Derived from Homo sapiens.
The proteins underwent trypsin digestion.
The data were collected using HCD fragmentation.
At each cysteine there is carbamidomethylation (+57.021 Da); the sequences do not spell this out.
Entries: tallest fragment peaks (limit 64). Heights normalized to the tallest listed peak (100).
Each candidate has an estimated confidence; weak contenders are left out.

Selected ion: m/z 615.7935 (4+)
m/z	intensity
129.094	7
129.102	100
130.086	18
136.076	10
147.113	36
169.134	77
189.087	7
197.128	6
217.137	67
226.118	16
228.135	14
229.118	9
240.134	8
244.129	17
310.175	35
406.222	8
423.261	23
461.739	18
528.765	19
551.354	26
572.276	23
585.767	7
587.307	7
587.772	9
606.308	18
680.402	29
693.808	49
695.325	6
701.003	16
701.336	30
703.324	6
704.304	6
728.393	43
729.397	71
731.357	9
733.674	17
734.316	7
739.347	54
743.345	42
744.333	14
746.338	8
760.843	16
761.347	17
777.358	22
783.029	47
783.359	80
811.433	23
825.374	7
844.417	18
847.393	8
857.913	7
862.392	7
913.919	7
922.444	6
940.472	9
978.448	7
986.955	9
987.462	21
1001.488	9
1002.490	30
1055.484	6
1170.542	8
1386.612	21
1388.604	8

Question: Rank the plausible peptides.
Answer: IMDKEETKVSEDDEMEKLYK [99%]

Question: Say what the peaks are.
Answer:
m/z 129.102: y1-H2O
m/z 783.359: y19^3 iso1
m/z 217.137: a2
m/z 739.347: y18^3
m/z 693.808: y11^2
m/z 783.029: y19^3
m/z 743.345: y12^2
m/z 147.113: y1
m/z 310.175: y2
m/z 701.336: y17^3 iso1
m/z 680.402: y5
m/z 551.354: y4
m/z 423.261: y3
m/z 811.433: y6
m/z 572.276: y14^3
m/z 1386.612: y11
m/z 528.765: b9-H2O^2
m/z 461.739: y7-H2O^2
m/z 130.086: y1-NH3
m/z 761.347: b13^2 iso1
m/z 244.129: int(DK)
m/z 701.003: y17^3
m/z 760.843: b13^2
m/z 136.076: imm. Y
m/z 986.955: y16^2
m/z 940.472: y7
m/z 406.222: y6^2
m/z 746.338: b6
m/z 847.393: b7
m/z 1388.604: b12-NH3
m/z 1170.542: y9
m/z 825.374: b14^2
m/z 978.448: y16-NH3^2
m/z 857.913: y14^2
m/z 585.767: y9^2
m/z 913.919: y15-NH3^2
m/z 922.444: y15^2
m/z 703.324: b12^2

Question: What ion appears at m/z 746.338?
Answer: The ion at m/z 746.338 is b6, corresponding to the first 6 residues (IMDKEE), charge 1+.

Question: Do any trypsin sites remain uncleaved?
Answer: Yes, 3; the enzyme did not cut after K4, K8 and K17.

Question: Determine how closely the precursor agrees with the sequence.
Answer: The calculated m/z is 615.7935, so the error is +0.1 ppm.

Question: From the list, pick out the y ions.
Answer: y1, y2, y3, y4, y5, y6, y7, y9, y11, y12, y14, y15, y16, y17, y18 and y19.